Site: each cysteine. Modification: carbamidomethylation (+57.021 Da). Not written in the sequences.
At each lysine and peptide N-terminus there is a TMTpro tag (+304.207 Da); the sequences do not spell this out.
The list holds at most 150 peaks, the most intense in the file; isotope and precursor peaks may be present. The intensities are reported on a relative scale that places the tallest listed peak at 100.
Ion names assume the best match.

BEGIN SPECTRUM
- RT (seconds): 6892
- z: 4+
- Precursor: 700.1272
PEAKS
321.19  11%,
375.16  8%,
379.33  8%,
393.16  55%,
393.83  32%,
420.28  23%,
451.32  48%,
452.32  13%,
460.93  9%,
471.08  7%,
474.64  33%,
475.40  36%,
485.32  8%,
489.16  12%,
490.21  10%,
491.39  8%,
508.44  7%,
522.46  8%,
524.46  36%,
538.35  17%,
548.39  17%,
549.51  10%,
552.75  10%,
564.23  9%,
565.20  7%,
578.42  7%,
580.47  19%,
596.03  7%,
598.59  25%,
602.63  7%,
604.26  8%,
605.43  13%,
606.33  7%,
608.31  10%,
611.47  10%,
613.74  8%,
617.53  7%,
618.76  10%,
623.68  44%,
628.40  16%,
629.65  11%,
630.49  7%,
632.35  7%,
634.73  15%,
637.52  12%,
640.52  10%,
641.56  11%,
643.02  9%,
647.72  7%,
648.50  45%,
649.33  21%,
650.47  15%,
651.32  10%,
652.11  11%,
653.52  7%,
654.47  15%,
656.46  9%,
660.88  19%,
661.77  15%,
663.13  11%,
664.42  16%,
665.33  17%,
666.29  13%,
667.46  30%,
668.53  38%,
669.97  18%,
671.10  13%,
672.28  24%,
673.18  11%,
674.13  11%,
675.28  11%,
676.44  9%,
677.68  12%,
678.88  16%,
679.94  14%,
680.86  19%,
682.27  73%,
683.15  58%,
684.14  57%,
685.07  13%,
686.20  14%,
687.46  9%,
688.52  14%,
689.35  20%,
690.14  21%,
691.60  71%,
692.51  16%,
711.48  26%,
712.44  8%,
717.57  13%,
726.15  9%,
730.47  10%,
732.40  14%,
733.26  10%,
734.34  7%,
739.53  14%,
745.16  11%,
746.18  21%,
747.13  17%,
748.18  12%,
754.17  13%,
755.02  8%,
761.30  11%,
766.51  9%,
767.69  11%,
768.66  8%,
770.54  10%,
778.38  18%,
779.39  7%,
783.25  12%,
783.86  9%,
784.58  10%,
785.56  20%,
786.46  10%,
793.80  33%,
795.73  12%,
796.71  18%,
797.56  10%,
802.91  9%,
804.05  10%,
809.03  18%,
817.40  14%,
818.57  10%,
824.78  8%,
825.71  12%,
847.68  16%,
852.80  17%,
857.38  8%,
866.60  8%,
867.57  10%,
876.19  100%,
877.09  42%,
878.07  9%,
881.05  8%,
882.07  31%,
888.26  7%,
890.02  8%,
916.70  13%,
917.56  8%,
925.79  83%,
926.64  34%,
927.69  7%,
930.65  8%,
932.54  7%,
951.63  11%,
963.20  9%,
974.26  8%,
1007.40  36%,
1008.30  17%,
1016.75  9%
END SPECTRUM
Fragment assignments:
| m/z | ion |
|---|---|
| 375.16 | y3 |
| 817.40 | y7 |
| 804.05 | y11^2 |
| 847.68 | y12^2 |
| 876.19 | y13^2 |
| 925.79 | y14^2 |
| 1007.40 | y15^2 |
| 793.80 | y18^3 |
| 420.28 | b1 |
| 648.50 | b3 |
| 393.16 | b4^2 |
| 474.64 | b5^2 |
| 524.46 | b6^2 |
| 623.68 | b11^3 |
| 649.33 | b3 13C |
| 818.57 | y7 13C |
Top candidate: DVEHYVGSDKEIDVIDVTR (99%)
Modifications: only the fixed ones
Elemental formula: C110[13C]14H199N27[15N]4O41
Calculated monoisotopic mass: 2796.4791 Da
Precursor mass error: +0.2 ppm
Share of listed intensity explained: 22%
Protein match: Histone lysine demethylase PHF8 (PHF8, Q9UPP1)
Neutral mass: 2796.480 Da

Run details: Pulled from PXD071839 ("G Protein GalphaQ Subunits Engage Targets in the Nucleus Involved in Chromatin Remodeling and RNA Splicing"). Sampled organism(s): Homo sapiens. Experimental condition: strain: HEK293A; material: cells; extract: streptavidin pulldown of biotinylated proteins; multiplexed conditions: Galphaq(Q209L)-TurboID, Galphaq(wild type)-TurboID, TurboID-CaaX control. Digest: trypsin. Note that the data were acquired on Orbitrap Fusion with CID fragmentation. Fragments were measured at unit resolution, so match them within 0.5 m/z.